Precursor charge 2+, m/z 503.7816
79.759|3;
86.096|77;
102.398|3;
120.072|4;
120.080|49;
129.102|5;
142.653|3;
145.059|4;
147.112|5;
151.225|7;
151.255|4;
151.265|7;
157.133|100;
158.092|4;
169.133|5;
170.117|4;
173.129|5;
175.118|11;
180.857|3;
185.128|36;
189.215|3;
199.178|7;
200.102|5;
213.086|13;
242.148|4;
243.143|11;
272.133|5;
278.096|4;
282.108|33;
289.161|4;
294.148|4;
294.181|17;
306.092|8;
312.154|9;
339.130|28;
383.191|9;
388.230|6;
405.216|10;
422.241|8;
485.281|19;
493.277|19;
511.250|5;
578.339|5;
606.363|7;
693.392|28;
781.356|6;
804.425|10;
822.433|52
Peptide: AIESIAQFK (confidence 99%)
Molecular formula: C46H75N11O14 | Error: -0.8 ppm | Bonds covered: 7 of 8 | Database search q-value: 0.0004 | Precursor neutral mass: 1005.549 Da | Residues whose order the peaks leave open: A1-I2
Peaks accounted for: {"86.096": "imm L/I", "120.080": "imm F", "129.102": "y1-H2O", "147.112": "y1", "157.133": "a2", "185.128": "b2", "200.102": "int AQ", "294.181": "y2", "383.191": "b4-H2O", "405.216": "y3-NH3", "422.241": "y3", "493.277": "y4", "606.363": "y5", "693.392": "y6", "804.425": "y7-H2O", "822.433": "y7"}

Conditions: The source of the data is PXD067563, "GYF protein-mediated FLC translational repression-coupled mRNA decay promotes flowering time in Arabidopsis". Taxonomy: Arabidopsis thaliana. The sample: material: seedlings; time: 1 week old; genotype: wild type; treatment: GFP-Trap pull-down; extract: GFP-Trap immunoprecipitate, on-bead digest. Digest: trypsin. How were the spectra acquired? On Orbitrap Eclipse, using HCD.